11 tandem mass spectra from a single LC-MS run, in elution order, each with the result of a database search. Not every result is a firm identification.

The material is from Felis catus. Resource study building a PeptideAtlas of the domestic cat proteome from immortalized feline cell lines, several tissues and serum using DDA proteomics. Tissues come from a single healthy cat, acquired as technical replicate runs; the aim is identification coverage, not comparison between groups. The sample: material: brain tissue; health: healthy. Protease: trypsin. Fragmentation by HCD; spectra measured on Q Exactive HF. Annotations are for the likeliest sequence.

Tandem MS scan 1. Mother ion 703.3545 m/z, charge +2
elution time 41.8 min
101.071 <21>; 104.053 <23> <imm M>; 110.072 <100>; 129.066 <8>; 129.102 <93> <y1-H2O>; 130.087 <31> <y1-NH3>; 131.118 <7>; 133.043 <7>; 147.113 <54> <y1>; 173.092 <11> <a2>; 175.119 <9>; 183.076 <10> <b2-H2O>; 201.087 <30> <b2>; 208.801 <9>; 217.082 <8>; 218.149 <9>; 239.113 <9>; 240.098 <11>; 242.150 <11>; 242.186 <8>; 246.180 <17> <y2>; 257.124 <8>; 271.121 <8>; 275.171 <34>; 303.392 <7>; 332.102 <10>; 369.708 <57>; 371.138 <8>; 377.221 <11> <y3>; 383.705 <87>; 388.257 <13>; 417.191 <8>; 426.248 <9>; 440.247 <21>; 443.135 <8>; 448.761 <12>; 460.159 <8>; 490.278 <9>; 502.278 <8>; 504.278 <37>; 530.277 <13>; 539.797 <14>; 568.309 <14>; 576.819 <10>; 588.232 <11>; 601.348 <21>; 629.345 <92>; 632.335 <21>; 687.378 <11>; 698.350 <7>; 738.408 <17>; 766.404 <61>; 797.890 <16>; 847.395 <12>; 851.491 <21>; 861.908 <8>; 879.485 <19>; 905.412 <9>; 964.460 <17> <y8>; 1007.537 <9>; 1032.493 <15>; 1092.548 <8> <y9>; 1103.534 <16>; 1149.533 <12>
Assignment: EAIKNEMNVMVK, high, 99%
Mass error: -11.4 ppm; Matched intensity: 24%; Organism: Felis catus

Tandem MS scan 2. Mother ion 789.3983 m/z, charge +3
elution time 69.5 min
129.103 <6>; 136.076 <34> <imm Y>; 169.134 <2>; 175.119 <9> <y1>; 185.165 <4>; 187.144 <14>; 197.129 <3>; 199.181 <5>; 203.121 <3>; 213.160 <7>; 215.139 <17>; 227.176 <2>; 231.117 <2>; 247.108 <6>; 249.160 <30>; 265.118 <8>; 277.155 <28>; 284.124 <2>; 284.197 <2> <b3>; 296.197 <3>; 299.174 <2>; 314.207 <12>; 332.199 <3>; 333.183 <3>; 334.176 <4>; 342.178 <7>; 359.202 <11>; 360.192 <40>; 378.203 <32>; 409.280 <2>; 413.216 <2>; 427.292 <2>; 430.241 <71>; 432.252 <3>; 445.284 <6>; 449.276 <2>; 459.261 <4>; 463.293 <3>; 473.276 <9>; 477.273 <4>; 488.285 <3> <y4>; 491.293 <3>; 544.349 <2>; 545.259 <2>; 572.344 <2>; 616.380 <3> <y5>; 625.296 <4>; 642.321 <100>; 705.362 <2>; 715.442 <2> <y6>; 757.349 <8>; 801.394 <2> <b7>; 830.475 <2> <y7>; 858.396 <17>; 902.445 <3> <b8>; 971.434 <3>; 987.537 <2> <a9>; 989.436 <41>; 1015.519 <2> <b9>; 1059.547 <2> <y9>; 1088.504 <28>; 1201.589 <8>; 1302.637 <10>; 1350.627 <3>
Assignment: LGLMRDDTIYENDDVKEAIR, fairly high, 90%
Mass error: +6.2 ppm; Matched intensity: 10%; Organism: Felis catus
Probable second peptide in the scan: LYTLVMTDPDAPSR, 2+, precursor 789.89. Ions: b2 277.155, y3 359.202, b3 378.203, y4 430.241, y6 642.321, y7 757.349, y8 858.396, y9 989.436, y10 1088.504, y11 1201.589, y12 1302.637

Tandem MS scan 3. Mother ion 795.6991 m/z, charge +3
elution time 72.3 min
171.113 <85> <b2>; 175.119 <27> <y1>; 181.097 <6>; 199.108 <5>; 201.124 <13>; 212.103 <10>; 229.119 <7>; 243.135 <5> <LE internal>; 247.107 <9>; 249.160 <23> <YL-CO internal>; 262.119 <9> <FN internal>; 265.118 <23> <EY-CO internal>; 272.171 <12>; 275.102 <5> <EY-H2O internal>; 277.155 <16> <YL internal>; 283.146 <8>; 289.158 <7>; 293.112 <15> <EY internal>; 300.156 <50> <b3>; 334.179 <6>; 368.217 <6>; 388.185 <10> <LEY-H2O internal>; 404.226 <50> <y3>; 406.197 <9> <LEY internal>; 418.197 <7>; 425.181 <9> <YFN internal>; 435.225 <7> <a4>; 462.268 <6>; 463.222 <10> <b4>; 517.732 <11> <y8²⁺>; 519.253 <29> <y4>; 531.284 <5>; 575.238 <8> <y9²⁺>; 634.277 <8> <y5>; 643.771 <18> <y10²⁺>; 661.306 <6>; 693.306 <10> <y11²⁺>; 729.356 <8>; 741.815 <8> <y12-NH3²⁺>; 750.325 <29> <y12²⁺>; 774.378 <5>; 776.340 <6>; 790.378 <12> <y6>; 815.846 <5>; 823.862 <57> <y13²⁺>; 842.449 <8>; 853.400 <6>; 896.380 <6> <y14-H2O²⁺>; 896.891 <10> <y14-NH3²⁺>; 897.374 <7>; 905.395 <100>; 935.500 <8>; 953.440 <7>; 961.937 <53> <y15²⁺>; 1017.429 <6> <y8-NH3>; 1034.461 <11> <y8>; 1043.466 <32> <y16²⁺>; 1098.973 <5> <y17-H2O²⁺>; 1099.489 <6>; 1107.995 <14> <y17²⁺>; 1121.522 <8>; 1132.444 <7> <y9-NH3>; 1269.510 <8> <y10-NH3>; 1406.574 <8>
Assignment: GLEYLYFNVHDEDRDDQTR, high, 98%
Mass error: +3.6 ppm; Matched intensity: 70%; Organism: Felis catus

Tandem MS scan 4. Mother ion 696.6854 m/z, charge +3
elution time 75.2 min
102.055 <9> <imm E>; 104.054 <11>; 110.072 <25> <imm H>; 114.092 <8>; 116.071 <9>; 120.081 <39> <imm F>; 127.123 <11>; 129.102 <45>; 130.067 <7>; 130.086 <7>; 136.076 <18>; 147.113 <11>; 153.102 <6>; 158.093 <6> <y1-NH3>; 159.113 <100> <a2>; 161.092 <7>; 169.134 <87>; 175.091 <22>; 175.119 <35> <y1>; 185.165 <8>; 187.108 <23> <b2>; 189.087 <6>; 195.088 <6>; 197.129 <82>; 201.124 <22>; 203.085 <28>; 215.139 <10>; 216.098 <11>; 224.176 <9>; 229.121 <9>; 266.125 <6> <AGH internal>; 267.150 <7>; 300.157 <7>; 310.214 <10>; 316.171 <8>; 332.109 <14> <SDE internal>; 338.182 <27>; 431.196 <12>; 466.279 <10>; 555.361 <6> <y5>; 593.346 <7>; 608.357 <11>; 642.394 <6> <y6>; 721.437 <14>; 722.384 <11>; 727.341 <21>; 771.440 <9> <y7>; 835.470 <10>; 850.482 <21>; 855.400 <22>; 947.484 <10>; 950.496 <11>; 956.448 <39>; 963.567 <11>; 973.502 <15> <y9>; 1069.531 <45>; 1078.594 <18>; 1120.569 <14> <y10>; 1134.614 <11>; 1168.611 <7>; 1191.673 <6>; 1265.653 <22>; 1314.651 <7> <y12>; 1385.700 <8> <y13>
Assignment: SVSTTNIAGHFSDESPLGLR, fairly high, 90%
Mass error: +2.9 ppm; Matched intensity: 28%; Organism: Felis catus
Probable second peptide in the scan: MALDIEIAAYRK, 2+, precursor 697.38. Ions: y1 147.113, b2 203.085, b3 316.171, b4 431.196, y3 466.279, y5 608.357, y6 721.437, y7 850.482, y8 963.567, y9 1078.594, y10 1191.673

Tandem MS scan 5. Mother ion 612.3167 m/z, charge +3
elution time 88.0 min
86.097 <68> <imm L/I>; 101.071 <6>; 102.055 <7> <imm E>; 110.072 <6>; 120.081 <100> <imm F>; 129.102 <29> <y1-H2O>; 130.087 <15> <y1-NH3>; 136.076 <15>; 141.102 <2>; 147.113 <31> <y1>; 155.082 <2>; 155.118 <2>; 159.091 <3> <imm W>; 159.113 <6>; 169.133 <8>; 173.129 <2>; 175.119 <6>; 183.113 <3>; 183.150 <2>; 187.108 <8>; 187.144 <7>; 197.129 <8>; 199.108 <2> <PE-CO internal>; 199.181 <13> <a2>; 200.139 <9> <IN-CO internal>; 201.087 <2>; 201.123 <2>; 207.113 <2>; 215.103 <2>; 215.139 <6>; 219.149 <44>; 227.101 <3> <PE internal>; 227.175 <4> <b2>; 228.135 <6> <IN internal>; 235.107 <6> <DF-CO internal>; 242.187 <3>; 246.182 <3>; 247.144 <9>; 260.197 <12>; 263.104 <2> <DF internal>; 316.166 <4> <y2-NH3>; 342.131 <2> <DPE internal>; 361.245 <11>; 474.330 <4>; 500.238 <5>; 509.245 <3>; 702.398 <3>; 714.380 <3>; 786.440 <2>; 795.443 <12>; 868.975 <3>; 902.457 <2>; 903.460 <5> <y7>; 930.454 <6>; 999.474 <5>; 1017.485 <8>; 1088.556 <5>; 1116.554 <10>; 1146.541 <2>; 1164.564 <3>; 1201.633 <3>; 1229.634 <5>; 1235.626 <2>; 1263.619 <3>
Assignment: LINIDFTDPEESKWK, low, 60%; something else, low, 40%

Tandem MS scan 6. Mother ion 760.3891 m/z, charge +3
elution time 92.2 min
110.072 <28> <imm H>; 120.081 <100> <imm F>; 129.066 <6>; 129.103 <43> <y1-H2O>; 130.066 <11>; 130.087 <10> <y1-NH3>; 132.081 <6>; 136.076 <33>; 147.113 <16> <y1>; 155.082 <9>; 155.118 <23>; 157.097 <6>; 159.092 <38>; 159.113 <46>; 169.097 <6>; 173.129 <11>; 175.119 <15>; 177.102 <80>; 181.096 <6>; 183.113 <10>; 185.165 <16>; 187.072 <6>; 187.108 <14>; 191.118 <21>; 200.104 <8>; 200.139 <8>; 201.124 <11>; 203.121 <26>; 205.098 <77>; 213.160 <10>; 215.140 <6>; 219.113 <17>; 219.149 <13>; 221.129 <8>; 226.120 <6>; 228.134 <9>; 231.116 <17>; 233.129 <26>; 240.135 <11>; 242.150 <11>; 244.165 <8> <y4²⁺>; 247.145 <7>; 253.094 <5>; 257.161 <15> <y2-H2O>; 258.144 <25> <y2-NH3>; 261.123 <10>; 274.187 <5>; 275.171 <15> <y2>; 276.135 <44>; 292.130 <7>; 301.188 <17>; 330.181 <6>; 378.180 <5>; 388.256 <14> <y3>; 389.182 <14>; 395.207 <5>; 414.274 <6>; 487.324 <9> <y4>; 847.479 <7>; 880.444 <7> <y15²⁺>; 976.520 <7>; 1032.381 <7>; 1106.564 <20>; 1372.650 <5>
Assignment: LC[Carbamidomethyl]FVTFDDHDSVDKIVIQK, fairly high, 90%
Mass error: +6.6 ppm; Matched intensity: 26%; Organism: Felis catus

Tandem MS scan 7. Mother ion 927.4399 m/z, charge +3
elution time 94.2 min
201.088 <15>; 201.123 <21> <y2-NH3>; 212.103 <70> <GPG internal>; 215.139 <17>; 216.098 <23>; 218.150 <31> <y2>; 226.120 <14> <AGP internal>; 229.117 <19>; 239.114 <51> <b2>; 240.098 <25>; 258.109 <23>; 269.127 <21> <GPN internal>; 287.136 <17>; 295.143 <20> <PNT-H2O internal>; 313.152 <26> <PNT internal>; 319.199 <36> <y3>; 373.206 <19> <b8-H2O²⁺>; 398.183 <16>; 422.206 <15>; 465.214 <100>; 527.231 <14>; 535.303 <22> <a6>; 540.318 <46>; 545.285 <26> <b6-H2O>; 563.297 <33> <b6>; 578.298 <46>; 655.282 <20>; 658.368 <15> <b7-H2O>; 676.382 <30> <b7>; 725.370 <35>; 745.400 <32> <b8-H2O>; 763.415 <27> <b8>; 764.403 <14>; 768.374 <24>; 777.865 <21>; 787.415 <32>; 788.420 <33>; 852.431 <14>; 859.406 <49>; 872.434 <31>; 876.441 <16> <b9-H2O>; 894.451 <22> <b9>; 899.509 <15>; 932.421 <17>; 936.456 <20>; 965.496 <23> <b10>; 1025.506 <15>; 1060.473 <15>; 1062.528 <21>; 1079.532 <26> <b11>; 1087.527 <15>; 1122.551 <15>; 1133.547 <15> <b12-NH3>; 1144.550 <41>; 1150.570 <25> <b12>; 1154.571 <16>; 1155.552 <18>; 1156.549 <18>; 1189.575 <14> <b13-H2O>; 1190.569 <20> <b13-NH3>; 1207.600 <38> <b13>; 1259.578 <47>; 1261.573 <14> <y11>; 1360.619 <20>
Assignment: HTGPGILSMANAGPNTNGSEFFTC[Carbamidomethyl]TAK, fairly high, 90%
Mass error: +10.2 ppm; Matched intensity: 43%; Organism: Felis catus

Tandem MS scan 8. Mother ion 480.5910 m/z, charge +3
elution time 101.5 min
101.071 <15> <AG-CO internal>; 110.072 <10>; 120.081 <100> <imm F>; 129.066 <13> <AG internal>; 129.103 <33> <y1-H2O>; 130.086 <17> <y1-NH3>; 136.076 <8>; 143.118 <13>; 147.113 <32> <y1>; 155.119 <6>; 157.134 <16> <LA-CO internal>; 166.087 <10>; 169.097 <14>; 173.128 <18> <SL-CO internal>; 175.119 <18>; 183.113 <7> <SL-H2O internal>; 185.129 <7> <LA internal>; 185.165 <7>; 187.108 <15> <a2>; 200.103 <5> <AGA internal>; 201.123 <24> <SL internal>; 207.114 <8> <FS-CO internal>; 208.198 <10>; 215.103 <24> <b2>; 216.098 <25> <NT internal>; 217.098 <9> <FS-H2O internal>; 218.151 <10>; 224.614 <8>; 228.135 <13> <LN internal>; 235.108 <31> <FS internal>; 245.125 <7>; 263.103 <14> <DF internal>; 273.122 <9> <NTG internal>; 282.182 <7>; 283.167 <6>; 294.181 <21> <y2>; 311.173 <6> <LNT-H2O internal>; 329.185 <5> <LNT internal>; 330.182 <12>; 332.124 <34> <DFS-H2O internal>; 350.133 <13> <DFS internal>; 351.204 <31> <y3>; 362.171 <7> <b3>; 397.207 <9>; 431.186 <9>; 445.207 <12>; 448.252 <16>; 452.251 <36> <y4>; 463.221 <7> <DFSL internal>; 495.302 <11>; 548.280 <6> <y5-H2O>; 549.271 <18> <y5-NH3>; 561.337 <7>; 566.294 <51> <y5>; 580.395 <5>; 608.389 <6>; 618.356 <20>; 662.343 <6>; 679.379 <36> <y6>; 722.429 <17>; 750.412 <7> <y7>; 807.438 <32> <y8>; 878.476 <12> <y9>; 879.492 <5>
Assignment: VDFSLAGALNTGFK, high, 99%
Mass error: +3.8 ppm; Matched intensity: 74%; Organism: Felis catus

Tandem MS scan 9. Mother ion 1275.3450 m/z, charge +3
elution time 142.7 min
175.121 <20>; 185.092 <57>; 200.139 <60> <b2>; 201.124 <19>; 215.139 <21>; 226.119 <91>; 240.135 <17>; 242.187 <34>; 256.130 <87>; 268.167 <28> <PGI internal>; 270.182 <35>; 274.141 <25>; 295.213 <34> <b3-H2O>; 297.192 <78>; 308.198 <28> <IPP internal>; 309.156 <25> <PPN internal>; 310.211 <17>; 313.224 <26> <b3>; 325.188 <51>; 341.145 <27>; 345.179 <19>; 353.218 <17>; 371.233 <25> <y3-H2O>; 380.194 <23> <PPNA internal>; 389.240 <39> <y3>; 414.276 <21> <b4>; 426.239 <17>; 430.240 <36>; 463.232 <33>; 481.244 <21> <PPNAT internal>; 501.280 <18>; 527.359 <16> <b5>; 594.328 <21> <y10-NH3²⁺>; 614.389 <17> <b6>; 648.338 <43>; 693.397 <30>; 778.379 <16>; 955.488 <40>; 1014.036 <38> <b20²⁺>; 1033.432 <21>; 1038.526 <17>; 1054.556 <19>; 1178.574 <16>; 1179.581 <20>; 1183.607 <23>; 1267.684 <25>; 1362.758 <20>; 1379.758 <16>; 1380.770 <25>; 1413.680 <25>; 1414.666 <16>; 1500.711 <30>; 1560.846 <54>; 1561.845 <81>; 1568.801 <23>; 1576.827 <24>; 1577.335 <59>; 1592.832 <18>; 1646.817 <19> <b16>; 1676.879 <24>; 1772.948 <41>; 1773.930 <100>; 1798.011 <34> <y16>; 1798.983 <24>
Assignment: AKLTISPDYAYGATGHPGIIPPNATLVFDVELLKLE, low, 60%; something else, low, 40%

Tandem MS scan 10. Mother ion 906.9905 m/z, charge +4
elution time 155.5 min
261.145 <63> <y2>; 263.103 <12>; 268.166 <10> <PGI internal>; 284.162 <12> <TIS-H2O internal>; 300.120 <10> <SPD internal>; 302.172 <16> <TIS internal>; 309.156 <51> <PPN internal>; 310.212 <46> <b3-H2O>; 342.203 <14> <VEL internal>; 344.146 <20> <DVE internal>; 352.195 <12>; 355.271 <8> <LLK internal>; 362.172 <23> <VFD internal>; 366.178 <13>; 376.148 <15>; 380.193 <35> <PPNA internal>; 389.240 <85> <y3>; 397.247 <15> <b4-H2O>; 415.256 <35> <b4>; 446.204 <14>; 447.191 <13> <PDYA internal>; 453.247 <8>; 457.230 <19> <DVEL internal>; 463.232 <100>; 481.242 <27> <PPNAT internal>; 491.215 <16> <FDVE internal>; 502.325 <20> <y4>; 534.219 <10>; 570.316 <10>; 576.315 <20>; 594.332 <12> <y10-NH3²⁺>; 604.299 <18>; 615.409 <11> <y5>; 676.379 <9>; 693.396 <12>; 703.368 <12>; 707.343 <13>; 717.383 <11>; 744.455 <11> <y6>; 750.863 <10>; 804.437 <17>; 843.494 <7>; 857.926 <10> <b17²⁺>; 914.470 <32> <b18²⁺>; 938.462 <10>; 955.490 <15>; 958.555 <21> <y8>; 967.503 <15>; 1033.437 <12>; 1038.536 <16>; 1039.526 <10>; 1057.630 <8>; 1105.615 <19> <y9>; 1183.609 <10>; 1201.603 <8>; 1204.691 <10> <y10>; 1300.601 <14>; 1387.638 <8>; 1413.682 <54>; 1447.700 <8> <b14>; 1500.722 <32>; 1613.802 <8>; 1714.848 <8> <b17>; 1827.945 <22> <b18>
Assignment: LTISPDYAYGATGHPGIIPPNATLVFDVELLKLE, fairly high, 90%
Mass error: +5.6 ppm; Matched intensity: 56%

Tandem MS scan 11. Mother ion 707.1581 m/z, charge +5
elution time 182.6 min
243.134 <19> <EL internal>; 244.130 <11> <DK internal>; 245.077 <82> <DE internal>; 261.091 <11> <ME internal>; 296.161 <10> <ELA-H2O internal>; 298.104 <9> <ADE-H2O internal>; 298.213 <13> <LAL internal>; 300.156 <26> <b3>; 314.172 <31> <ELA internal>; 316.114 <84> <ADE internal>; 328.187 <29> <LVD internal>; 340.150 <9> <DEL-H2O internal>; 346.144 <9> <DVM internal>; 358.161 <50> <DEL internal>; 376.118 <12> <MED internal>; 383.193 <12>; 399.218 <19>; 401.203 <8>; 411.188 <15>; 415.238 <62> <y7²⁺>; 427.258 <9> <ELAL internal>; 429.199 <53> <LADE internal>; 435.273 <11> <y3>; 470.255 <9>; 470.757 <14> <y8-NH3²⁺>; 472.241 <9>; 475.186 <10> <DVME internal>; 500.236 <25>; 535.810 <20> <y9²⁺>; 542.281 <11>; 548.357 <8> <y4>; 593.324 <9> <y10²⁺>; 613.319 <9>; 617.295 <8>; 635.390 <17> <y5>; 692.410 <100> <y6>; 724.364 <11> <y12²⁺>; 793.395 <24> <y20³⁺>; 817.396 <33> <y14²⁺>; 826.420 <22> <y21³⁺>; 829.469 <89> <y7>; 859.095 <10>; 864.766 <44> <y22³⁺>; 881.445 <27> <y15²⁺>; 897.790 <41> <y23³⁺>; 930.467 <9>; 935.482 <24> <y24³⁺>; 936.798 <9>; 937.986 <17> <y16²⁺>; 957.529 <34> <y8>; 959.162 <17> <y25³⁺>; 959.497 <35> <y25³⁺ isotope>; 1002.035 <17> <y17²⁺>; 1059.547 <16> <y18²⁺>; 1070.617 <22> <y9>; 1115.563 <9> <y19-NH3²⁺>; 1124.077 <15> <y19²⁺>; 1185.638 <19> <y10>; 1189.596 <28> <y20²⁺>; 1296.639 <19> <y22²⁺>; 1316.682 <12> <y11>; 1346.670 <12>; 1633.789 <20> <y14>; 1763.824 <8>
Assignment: DLADELALVDVMEDKLKGEMMDLQHGSLFLR, high, 98%
Mass error: +2.3 ppm; Matched intensity: 88%; Organism: Felis catus